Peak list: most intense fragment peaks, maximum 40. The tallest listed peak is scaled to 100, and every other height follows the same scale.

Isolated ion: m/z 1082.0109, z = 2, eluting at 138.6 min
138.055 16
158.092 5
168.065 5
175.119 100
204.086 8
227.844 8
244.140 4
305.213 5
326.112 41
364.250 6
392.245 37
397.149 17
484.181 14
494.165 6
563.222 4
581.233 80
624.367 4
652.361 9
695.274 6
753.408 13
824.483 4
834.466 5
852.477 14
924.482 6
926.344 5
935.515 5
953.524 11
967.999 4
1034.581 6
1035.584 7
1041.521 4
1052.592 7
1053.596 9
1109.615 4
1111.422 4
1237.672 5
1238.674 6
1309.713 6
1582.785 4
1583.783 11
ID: [TMTpro]-SPYTVTVGQAC[Carbamidomethyl]NPSAC[Trioxidation]R
Assignment confidence: 0.90
Elemental formula: C82[13C]7H144N24[15N]2O32S2 | Monoisotopic mass: 2162.0057 Da | Explained intensity: 85% | Backbone bonds with an ion: 14 of 16 | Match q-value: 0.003 | Protein: Filamin-A (FLNA, P21333) | Protein positions: 468-484 | Species: Homo sapiens | Observed mass: 2162.007 Da | Order taken from the database: P2-Y3, A10-C11
Explained peaks: [(175.119, "y1"), (326.112, "y2"), (397.149, "y3"), (484.181, "y4"), (581.233, "y5"), (695.274, "y6"), (926.344, "y8"), (1111.422, "y10"), (392.245, "b1"), (652.361, "b3"), (753.408, "b4"), (852.477, "b5"), (953.524, "b6"), (1052.592, "b7"), (1109.615, "b8"), (1237.672, "b9"), (1582.785, "b12"), (158.092, "y1-NH3"), (563.222, "y5-H2O"), (834.466, "b5-H2O"), (935.515, "b6-H2O"), (1034.581, "b7-H2O"), (364.250, "a1"), (624.367, "a3"), (824.483, "a5"), (305.213, "tag ion"), (1035.584, "b7-H2O iso1"), (1053.596, "b7 iso1"), (1238.674, "b9 iso1")]

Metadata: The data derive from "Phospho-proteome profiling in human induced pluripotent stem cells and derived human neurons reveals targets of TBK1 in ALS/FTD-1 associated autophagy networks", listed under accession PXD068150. The origin of the sample is Homo sapiens. Recorded for this sample: method: TMTpro 18-plex, Orbitrap HCD MS2. Proteins were subjected to digestion with trypsin. MS2 fragmentation method: HCD.